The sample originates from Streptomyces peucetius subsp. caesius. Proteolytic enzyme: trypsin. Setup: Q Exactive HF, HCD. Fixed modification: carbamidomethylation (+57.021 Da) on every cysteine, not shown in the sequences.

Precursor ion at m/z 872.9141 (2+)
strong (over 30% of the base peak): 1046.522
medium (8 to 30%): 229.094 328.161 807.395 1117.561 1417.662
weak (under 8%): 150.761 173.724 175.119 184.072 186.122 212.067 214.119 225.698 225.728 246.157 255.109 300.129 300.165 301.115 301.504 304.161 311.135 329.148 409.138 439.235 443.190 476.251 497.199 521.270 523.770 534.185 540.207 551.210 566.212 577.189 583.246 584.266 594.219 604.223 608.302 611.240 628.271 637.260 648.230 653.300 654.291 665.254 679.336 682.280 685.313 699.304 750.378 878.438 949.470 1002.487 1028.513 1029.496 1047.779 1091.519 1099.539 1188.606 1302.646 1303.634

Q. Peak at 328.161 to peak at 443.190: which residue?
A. Subtraction gives 115.029, which matches the residue mass of aspartate (D) (115.027).

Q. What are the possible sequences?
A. NNVDNAAPAAGAASGTTSR (prob. 99%)

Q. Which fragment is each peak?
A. 175.119 = y1, 521.270 = y5, 608.302 = y6, 679.336 = y7, 750.378 = y8, 807.395 = y9, 878.438 = y10, 949.470 = y11, 1046.522 = y12, 523.770 = y12++, 1117.561 = y13, 1188.606 = y14, 1302.646 = y15, 1417.662 = y16, 229.094 = b2, 328.161 = b3, 443.190 = b4, 628.271 = b6, 699.304 = b7, 1028.513 = y12-H2O, 1029.496 = y12-NH3, 1099.539 = y13-H2O, 212.067 = b2-NH3, 311.135 = b3-NH3, 540.207 = b5-NH3, 611.240 = b6-NH3, 682.280 = b7-NH3, 300.165 = a3, 186.122 = int NV-CO, 214.119 = int NV, 301.115 = int DNA, 329.148 = int NVD

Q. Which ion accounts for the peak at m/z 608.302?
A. The peak at m/z 608.302 is assigned to y6, which represents the last 6 residues (SGTTSR), charge 1+.

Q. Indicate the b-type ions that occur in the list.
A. b2, b3, b4, b6 and b7.